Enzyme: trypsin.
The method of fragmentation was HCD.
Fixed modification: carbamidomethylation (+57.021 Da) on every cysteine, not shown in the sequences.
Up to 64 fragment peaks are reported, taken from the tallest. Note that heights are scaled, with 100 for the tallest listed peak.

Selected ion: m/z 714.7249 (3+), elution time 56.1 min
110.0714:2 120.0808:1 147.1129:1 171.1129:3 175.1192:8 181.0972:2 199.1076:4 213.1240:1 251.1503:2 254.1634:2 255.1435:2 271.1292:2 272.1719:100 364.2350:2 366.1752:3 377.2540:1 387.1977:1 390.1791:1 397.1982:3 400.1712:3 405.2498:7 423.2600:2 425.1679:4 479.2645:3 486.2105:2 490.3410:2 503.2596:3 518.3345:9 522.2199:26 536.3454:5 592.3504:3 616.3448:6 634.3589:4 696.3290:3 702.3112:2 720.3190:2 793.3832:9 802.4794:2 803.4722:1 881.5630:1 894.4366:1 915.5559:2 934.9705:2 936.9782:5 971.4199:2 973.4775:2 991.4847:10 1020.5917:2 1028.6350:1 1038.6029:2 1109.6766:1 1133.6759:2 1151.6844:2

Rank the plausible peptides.
(ac)-DLHILPPPLIPTPPPDDPR
Confidence: 99%

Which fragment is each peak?
* 110.0714 = imm. H
* 171.1129 = PT-CO internal
* 175.1192 = y1
* 181.0972 = PT-H2O internal
* 199.1076 = PT internal
* 251.1503 = LH internal
* 254.1634 = y2-H2O
* 255.1435 = y2-NH3
* 271.1292 = b2
* 272.1719 = y2
* 364.2350 = LHI internal
* 387.1977 = y3
* 390.1791 = b3-H2O
* 397.1982 = y7 2+
* 405.2498 = LPPP internal
* 425.1679 = PPDD internal
* 503.2596 = b4-H2O
* 518.3345 = PPPLI internal
* 522.2199 = PPPDD internal
* 616.3448 = b5-H2O
* 634.3589 = b5
* 696.3290 = y6
* 793.3832 = y7
* 894.4366 = y8
* 973.4775 = y9-H2O
* 991.4847 = y9
* 1020.5917 = b9-H2O
* 1038.6029 = b9
* 1133.6759 = b10-H2O
* 1151.6844 = b10

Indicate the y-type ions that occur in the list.
y1, y2, y3, y6, y7, y8 and y9.

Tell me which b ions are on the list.
b2, b5, b9 and b10.

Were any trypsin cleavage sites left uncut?
Zero.

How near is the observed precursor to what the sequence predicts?
Expected m/z 714.7246; deviation +0.4 ppm.